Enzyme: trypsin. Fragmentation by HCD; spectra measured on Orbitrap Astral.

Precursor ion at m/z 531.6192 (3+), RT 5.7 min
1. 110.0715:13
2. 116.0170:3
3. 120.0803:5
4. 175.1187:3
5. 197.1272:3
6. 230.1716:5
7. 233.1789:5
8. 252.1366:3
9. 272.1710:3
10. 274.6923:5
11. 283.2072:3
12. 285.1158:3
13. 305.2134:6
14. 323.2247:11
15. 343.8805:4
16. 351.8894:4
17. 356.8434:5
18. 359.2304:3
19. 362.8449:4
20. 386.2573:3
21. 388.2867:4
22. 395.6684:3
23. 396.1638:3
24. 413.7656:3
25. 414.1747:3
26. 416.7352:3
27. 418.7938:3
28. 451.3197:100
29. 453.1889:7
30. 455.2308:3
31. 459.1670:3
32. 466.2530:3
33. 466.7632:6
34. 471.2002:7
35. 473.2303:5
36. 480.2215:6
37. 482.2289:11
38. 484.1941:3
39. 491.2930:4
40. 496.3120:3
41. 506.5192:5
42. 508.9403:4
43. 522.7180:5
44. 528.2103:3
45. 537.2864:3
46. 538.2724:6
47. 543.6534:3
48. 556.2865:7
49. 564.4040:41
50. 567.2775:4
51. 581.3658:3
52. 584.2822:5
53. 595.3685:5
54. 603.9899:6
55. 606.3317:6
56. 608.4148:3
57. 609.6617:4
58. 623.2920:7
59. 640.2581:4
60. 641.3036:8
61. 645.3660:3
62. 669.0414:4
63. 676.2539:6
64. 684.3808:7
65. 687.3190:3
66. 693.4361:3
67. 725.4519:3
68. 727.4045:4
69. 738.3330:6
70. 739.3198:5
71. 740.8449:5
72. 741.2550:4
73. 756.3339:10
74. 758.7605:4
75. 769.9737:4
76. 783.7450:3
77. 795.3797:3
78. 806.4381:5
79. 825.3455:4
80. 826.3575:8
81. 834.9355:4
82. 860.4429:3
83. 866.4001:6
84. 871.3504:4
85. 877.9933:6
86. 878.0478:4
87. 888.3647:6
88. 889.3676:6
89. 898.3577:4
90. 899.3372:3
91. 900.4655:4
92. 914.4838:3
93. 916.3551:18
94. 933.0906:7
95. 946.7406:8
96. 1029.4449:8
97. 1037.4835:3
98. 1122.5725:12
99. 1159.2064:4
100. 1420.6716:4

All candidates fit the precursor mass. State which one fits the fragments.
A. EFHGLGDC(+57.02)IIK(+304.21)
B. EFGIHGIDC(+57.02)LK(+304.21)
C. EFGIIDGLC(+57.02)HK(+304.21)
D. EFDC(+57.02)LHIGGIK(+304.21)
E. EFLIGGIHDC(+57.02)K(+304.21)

Choice A (EFHGLGDC(+57.02)IIK(+304.21)).

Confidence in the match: very strong, 99%
Peak identities:
451.3197  y1
564.4040  y2
916.3551  b8
110.0715  immonium H
756.3339  b7
641.3036  b6
1029.4449  b9
556.2865  a5
453.1889  b4-H2O
623.2920  b6-H2O
471.2002  b4
305.2134  whole tag
889.3676  a8 isotope
888.3647  a8
584.2822  b5
120.0803  immonium F
898.3577  b8-H2O
414.1747  b3
396.1638  b3-H2O